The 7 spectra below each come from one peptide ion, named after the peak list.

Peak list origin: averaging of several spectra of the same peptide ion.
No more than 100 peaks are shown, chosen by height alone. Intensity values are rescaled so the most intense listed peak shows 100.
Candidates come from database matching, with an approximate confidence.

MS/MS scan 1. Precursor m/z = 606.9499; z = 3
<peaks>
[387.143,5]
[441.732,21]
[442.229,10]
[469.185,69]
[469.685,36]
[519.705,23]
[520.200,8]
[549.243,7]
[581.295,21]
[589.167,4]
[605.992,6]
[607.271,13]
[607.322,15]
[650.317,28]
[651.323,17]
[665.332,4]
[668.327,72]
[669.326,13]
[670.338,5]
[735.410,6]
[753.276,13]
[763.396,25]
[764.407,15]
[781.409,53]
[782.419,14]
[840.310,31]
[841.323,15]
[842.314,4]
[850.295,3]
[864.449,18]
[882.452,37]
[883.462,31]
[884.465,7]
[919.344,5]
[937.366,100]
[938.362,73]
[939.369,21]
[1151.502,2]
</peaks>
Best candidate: VGHSSLSITPSDSSDDSK
How sure: 90%
Modifications: none | Matched intensity: 93%
Annotation:
y9	937.366
y9+i	938.362
b7	668.327
y9²⁺	469.185
b8	781.409
b9	882.452
y9²⁺+i	469.685
b9+i	883.462
y8	840.310
b7-H2O	650.317
b8-H2O	763.396
y10²⁺	519.705
y9+2i	939.369
b6	581.295
b9²⁺	441.732
b9-H2O	864.449
b7-H2O+i	651.323
y8+i	841.323
b8-H2O+i	764.407
b8+i	782.419
b7+i	669.326
y7	753.276
b9²⁺+i	442.229
y10²⁺+i	520.200
b9+2i	884.465
y9-H2O	919.344
b7+2i	670.338
int PSDS	387.143
y8+2i	842.314
y11	1151.502

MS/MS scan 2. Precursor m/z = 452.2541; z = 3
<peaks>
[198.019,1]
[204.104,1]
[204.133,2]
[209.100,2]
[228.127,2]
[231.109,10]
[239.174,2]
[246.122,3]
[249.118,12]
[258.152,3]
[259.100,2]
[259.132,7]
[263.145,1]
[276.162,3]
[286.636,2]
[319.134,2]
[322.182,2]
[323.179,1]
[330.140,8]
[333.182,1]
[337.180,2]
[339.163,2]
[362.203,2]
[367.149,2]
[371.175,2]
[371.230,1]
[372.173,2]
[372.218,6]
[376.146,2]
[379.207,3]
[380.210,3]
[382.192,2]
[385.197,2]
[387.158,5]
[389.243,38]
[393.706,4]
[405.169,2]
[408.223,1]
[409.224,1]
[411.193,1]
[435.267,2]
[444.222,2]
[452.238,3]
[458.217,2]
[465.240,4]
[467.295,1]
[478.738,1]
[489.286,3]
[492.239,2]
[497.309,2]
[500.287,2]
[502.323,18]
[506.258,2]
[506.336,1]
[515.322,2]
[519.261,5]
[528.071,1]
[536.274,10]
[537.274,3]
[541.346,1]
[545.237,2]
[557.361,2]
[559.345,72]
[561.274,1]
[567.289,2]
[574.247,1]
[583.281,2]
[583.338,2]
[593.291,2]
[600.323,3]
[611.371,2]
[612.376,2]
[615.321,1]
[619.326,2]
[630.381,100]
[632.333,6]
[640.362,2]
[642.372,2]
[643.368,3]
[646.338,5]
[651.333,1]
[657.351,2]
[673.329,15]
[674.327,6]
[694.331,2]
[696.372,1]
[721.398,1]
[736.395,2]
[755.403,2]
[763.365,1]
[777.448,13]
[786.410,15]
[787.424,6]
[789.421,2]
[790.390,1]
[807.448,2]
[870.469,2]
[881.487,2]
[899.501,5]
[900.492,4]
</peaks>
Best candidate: VEGAVLLHAGFGGK
How sure: 90%
Modifications: none | Matched intensity: 18%
Annotation:
y7	673.329
y8	786.410
y6	536.274
y8+i	787.424
y7+i	674.327
y9	899.501
y6-NH3	519.261
y8²⁺	393.706
y5	465.240
y9+i	900.492
y6+i	537.274
a3	258.152
y13-H2O²⁺	619.326
y8-NH3²⁺	385.197
y7²⁺	337.180
b4-H2O	339.163
b12-H2O²⁺	567.289
y2	204.133
y4	408.223

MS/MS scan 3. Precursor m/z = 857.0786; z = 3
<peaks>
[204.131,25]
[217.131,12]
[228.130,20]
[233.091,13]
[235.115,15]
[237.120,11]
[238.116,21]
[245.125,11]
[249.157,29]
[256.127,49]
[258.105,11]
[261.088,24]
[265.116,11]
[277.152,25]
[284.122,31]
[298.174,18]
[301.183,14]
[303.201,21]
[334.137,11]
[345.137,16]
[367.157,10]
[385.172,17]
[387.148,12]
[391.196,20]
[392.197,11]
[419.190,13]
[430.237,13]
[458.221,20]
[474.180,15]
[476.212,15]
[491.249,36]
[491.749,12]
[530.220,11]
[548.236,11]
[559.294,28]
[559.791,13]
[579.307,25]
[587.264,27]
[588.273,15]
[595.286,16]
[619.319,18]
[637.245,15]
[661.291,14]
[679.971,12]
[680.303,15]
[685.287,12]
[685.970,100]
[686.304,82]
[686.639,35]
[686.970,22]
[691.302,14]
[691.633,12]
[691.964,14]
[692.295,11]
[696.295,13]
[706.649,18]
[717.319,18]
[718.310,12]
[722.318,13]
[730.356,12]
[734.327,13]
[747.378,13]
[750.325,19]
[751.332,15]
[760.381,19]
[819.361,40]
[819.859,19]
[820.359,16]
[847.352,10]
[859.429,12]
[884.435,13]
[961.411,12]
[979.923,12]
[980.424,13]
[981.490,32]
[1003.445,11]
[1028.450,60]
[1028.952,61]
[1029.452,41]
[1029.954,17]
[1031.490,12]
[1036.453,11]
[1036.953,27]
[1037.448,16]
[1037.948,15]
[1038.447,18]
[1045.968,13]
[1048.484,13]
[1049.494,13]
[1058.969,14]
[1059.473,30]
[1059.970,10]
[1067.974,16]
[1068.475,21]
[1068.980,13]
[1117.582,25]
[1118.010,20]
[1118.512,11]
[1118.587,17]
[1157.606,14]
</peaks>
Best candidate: VTLTVPGTYGFYC[+57.0215]EPHQGAGMVGK
How sure: 90%
Modifications: carbamidomethylation on C13 | Matched intensity: 28%
Annotation:
y19²⁺+i	1028.952
y19²⁺	1028.450
int PGT	256.127
y19²⁺+2i	1029.452
y15²⁺	819.361
y10	981.490
y2	204.131
y3	303.201
int PGT-H2O	238.116
y15²⁺+i	819.859
y7	619.319
y13²⁺	717.319
int TVP	298.174
y19²⁺+3i	1029.954
y15²⁺+2i	820.359
int PGTYG	476.212
y18²⁺+i	980.424
y8	747.378
int PGTY	419.190
y9	884.435
y8-NH3	730.356
y18²⁺	979.923

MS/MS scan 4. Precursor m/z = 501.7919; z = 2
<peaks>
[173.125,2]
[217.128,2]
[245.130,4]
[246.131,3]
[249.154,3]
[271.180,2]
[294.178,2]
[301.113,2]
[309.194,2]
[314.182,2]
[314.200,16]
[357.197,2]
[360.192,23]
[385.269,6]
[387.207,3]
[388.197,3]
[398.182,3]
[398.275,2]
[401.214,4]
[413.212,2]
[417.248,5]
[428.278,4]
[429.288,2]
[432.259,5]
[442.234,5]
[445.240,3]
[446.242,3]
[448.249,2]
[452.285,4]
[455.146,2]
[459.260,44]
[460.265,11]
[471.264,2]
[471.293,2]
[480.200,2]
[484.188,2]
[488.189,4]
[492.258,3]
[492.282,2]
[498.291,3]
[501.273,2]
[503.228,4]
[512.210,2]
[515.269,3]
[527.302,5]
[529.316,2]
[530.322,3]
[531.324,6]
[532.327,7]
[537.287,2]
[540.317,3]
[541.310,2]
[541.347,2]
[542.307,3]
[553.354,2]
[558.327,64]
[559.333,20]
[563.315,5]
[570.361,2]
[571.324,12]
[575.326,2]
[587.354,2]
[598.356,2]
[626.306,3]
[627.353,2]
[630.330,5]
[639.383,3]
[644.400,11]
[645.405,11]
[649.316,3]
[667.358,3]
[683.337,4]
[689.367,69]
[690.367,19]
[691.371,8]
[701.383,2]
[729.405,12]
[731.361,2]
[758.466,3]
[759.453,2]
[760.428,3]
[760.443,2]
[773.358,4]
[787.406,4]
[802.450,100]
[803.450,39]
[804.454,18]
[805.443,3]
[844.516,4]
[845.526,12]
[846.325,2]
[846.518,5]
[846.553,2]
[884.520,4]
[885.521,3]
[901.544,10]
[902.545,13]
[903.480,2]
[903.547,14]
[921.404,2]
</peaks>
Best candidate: TVLMVVGAGR
How sure: 99%
Modifications: none | Matched intensity: 59%
Annotation:
y8	802.450
y7	689.367
y6	558.327
y5	459.260
y8+i	803.450
y4	360.192
y6+i	559.333
y7+i	690.367
y8+2i	804.454
b3	314.200
y5+i	460.265
y7+2i	691.371
a4	417.248
y5-NH3	442.234
int LM	245.130
b4	445.240
a2	173.125
y6-NH3	541.310

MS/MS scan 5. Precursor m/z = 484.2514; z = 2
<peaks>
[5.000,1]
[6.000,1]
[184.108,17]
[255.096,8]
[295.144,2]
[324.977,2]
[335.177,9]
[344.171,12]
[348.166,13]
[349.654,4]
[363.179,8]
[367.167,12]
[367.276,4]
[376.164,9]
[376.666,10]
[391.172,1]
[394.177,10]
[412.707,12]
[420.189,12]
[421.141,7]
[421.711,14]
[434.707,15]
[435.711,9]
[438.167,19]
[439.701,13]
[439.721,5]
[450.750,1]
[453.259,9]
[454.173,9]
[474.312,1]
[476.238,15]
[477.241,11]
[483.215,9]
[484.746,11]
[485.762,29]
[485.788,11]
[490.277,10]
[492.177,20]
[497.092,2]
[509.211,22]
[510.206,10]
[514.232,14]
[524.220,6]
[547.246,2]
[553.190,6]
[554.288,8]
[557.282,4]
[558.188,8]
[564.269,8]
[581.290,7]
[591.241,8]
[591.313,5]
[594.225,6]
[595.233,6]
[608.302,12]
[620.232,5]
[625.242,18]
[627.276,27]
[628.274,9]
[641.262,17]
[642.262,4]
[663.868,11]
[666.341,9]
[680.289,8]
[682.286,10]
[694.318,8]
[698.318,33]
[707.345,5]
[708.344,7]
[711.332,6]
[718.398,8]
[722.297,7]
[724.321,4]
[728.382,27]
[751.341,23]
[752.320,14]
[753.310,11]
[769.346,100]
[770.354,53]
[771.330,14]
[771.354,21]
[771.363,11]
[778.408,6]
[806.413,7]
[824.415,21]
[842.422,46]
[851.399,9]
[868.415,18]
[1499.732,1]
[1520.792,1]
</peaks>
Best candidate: VVAANHDNK
How sure: 99%
Modifications: none | Matched intensity: 38%
Annotation:
y7	769.346
y7+i	770.354
y6	698.318
y5	627.276
y7-H2O	751.341
y7+2i	771.354
int ANHD	438.167
y8	868.415
y8²⁺	434.707
y7-NH3	752.320
y7-NH3+i	753.310
y7+2i	771.363
int AANH	394.177
y7-NH3²⁺	376.666
y8-NH3	851.399
y7-H2O²⁺	376.164
y5+i	628.274
y6-H2O	680.289
b7	707.345
y6²⁺	349.654

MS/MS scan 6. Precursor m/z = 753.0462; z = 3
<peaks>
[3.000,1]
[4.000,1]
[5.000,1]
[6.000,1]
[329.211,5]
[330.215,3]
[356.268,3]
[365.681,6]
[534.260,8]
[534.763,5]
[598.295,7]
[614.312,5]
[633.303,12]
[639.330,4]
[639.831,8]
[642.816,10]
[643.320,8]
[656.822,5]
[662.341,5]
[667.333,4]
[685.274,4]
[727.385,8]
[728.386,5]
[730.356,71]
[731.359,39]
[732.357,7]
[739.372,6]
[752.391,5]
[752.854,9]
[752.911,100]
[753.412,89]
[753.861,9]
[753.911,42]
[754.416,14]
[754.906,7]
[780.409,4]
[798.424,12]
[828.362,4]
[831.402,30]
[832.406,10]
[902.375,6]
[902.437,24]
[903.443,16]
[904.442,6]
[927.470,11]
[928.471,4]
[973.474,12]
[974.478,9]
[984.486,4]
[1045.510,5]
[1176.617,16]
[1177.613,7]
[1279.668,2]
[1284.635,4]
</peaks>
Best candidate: VIGITDGAAEGTQAAATPGVC[+57.0215]AAR
How sure: 90%
Modifications: carbamidomethylation on C21 | Matched intensity: 43%
Annotation:
y7	730.356
y7+i	731.359
y8	831.402
y9	902.437
y9+i	903.443
y6	633.303
b9	798.424
y10	973.474
b10	927.470
y8+i	832.406
y10+i	974.478
b8	727.385
y7+2i	732.357
y7²⁺	365.681
y9+2i	904.442
y14-H2O²⁺	656.822
b8+i	728.386
b14	1284.635
b10+i	928.471
b11	984.486
b9-H2O	780.409

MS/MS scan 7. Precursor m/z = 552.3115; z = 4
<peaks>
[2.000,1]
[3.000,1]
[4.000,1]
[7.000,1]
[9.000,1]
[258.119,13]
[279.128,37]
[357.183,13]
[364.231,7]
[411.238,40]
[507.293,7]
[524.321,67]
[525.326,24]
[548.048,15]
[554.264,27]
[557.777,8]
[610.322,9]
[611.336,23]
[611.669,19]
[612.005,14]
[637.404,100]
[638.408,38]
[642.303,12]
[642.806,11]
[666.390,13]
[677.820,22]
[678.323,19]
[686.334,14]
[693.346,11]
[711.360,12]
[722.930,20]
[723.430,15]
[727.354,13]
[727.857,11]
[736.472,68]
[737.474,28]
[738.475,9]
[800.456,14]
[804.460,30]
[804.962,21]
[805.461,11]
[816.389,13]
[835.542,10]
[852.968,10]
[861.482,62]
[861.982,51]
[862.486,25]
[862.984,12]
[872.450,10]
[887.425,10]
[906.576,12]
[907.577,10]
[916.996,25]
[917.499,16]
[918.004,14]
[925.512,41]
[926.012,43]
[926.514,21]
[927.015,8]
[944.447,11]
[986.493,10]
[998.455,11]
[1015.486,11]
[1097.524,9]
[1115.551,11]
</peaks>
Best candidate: WAVQNYLRPGDAVVLLHVR
How sure: 99%
Modifications: none | Matched intensity: 79%
Annotation:
y5	637.404
y6	736.472
y4	524.321
y15²⁺	861.482
y15²⁺+i	861.982
y16²⁺+i	926.012
y16²⁺	925.512
y3	411.238
y5+i	638.408
y14²⁺	804.460
y6+i	737.474
y16-NH3²⁺	916.996
y15²⁺+2i	862.486
y4+i	525.326
b12-NH3²⁺	677.820
y14²⁺+i	804.962
y16²⁺+2i	926.514
y13²⁺	722.930
b12-NH3²⁺+i	678.323
y16-NH3²⁺+i	917.499
precursor-NH3⁴⁺	548.048
y13²⁺+i	723.430
y16-NH3²⁺+2i	918.004
b12²⁺	686.334
b2	258.119
y12²⁺	666.390
b13-NH3²⁺	727.354
b3	357.183
b11-NH3²⁺	642.303
y8	906.576
y15²⁺+3i	862.984
b11-NH3²⁺+i	642.806
y14²⁺+2i	805.461
b13-NH3²⁺+i	727.857
y8+i	907.577
y15-NH3²⁺	852.968
y7	835.542
y6+2i	738.475
y16²⁺+3i	927.015
int LLH	364.231
y4-NH3	507.293

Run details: The material is from Zea mays. Frag. method: CID.